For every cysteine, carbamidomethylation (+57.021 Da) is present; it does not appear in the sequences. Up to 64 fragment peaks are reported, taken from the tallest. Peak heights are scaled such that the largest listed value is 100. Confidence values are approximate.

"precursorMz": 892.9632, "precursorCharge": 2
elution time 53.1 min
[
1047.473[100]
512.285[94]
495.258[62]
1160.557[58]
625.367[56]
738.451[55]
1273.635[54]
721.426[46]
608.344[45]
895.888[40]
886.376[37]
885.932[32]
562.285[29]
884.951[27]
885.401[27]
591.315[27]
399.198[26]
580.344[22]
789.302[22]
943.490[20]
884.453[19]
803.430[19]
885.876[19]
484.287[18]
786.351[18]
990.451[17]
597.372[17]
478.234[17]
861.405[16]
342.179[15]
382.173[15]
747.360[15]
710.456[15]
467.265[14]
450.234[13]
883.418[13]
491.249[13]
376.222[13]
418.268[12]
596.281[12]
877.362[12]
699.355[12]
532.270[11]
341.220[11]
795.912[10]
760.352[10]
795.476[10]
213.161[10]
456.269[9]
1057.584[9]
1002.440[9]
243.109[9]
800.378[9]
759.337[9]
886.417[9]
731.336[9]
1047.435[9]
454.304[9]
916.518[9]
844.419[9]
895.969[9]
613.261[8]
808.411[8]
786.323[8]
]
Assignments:
1047.473 y(10)+
512.285 b(5)+
495.258 b(5)-NH3+
1160.557 y(11)+
625.367 b(6)+
738.451 b(7)+
1273.635 y(12)+
721.426 b(7)-NH3+
608.344 b(6)-NH3+
562.285 y(5)+
884.951 precursor-NH3++ 13C
399.198 b(4)+
884.453 precursor-NH3++
484.287 a(5)+
990.451 y(9)+
597.372 a(6)+
861.405 y(8)+
342.179 int(INN)
382.173 b(4)-NH3+
747.360 y(7)+
710.456 a(7)+
491.249 y(4)+
376.222 y(3)+
341.220 int(NLL)
795.476 b(8)+
454.304 int(NLLL)
Suggested sequence: GINNLLLGENNAADQTK
Estimated confidence: 0.99
Theoretical neutral mass: 1783.9064 Da; Observed mass: 1783.912 Da

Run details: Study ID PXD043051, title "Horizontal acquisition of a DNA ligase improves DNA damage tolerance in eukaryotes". Derived from Adineta vaga. Sample conditions: material: whole animal soluble protein extract. Digestion protease: trypsin. Run on timsTOF Pro.